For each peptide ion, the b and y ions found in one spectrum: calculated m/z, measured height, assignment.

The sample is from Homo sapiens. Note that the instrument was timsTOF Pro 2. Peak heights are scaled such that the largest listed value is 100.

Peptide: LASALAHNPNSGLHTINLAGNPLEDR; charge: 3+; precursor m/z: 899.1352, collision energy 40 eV
343.198 = 56.7 <b4>; 456.282 = 31.3 <b5>; 527.319 = 49.7 <b6>; 567.289 = 68.7 <b12++>
629.325 = 93.5 <y5>; 664.378 = 10.3 <b7>; 692.360 = 85.4 <b14++>; 725.376 = 43.2 <y13++>
742.884 = 92.4 <b15++>; 743.368 = 81.1 <y6>; 778.421 = 67.6 <b8>; 800.390 = 41.1 <y7>
856.447 = 70.3 <b17++>; 871.427 = 53.0 <y8>; 912.989 = 100.0 <b18++>; 948.508 = 32.4 <b19++>
959.492 = 80.5 <y18++>; 984.511 = 77.8 <y9>; 1016.514 = 88.1 <y19++>; 1034.040 = 40.0 <b21++>
1085.043 = 58.4 <y20++>; 1098.554 = 44.3 <y10>; 1120.562 = 60.5 <y21++>; 1133.570 = 24.3 <b12>
1211.638 = 4.9 <y11>; 1246.654 = 34.1 <b13>; 1256.139 = 37.3 <y24++>; 1312.686 = 41.6 <y12>
1619.850 = 18.4 <y15>

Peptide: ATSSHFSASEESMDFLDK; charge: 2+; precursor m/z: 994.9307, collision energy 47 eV
484.215 = 55.0 <b5>; 522.292 = 12.9 <y4>; 631.283 = 46.8 <b6>; 637.319 = 16.4 <y5>
768.360 = 46.8 <y6>; 789.353 = 28.7 <b8>; 1134.470 = 100.0 <b11>

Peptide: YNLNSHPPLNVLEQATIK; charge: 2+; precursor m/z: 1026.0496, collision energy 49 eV
260.197 = 65.4 <y2>; 361.245 = 33.1 <y3>; 432.282 = 6.9 <y4>; 505.241 = 72.3 <b4>
560.340 = 51.6 <y5>; 592.273 = 23.8 <b5>; 689.383 = 41.5 <y6>; 729.331 = 80.0 <b6>
802.467 = 23.1 <y7>; 923.437 = 100.0 <b8>; 1015.578 = 65.4 <y9>; 1150.564 = 16.9 <b10>
1322.768 = 39.2 <y12>; 1459.827 = 6.9 <y13>

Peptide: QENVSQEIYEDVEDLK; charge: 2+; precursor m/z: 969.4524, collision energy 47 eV
372.151 = 22.2 <b3>; 375.224 = 100.0 <y3>; 504.266 = 90.7 <y4>; 558.252 = 33.0 <b5>
603.335 = 35.6 <y5>; 686.310 = 64.9 <b6>; 718.362 = 33.0 <y6>; 1010.468 = 39.2 <y8>
1091.500 = 32.5 <b9>; 1252.594 = 38.7 <y10>; 1467.685 = 35.6 <y12>

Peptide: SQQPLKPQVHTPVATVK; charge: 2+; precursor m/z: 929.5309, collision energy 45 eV
344.156 = 52.5 <b3>; 418.266 = 12.7 <y4>; 554.293 = 100.0 <b5>; 614.387 = 45.8 <y6>
682.388 = 39.2 <b6>; 779.441 = 62.5 <b7>; 852.494 = 25.4 <y8>; 1176.674 = 65.7 <y11>
1244.675 = 48.6 <b11>; 1304.769 = 15.5 <y12>; 1514.905 = 53.0 <y14>

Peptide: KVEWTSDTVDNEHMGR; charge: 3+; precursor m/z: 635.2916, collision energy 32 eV
357.213 = 53.8 <b3>; 363.181 = 56.9 <y3>; 423.703 = 13.8 <b7++>; 474.227 = 37.6 <b8++>
479.214 = 50.3 <y8++>; 500.240 = 69.7 <y4>; 529.738 = 43.5 <y9++>; 543.293 = 29.3 <b4>
629.282 = 27.9 <y5>; 630.767 = 44.8 <y11++>; 644.340 = 19.0 <b5>; 681.291 = 50.0 <y12++>
731.372 = 35.5 <b6>; 743.325 = 31.7 <y6>; 774.331 = 64.8 <y13++>; 838.852 = 25.2 <y14++>
846.399 = 43.8 <b7>; 858.352 = 34.1 <y7>; 888.386 = 100.0 <y15++>; 947.447 = 18.3 <b8>
957.421 = 68.9 <y8>; 1046.515 = 43.5 <b9>; 1058.468 = 3.8 <y9>; 1161.542 = 26.6 <b10>
1173.495 = 27.9 <y10>; 1260.527 = 33.1 <y11>; 1275.585 = 23.4 <b11>; 1361.575 = 15.2 <y12>

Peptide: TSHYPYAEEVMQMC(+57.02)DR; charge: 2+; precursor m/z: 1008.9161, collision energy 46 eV
326.146 = 53.2 <b3>; 450.177 = 83.9 <y3>; 489.209 = 83.1 <b4>; 586.262 = 100.0 <b5>
709.276 = 31.4 <y5>; 820.362 = 40.3 <b7>; 840.316 = 38.7 <y6>; 1068.427 = 60.5 <y8>
1078.448 = 48.4 <b9>; 1197.470 = 58.9 <y9>; 1528.623 = 83.1 <y12>

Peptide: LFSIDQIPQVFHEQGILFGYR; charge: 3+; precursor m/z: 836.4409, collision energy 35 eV
261.160 = 100.0 <b2>; 348.192 = 27.6 <b3>; 610.315 = 51.0 <y10++>; 655.356 = 37.4 <y5>
683.849 = 38.9 <y11++>; 704.361 = 38.5 <b6>; 817.445 = 44.8 <b7>; 845.939 = 52.5 <y14++>
1024.023 = 55.3 <y17++>; 1080.565 = 23.7 <y18++>; 1124.081 = 20.6 <y19++>

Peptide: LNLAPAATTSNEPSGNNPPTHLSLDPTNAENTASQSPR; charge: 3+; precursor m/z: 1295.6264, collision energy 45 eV
341.218 = 71.1 <b3>; 359.204 = 90.1 <y3>; 412.255 = 46.5 <b4>; 574.294 = 93.7 <y5>
651.382 = 100.0 <b7>; 969.469 = 54.2 <y18++>; 1099.545 = 69.7 <b22++>; 1183.595 = 52.1 <b12>
1372.645 = 95.8 <y13>

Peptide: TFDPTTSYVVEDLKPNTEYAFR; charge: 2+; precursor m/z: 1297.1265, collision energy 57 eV
364.150 = 58.7 <b3>; 750.330 = 24.8 <b7>; 913.394 = 33.0 <b8>; 997.474 = 100.0 <y8>
1012.462 = 96.3 <b9>; 1125.569 = 70.7 <y9>; 1482.722 = 49.5 <y12>

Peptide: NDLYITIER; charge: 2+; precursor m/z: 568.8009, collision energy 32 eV
230.077 = 14.3 <b2>; 343.161 = 27.1 <b3>; 506.225 = 27.2 <b4>; 518.293 = 66.7 <y4>
619.309 = 13.9 <b5>; 631.377 = 100.0 <y5>; 720.356 = 11.7 <b6>; 794.441 = 41.4 <y6>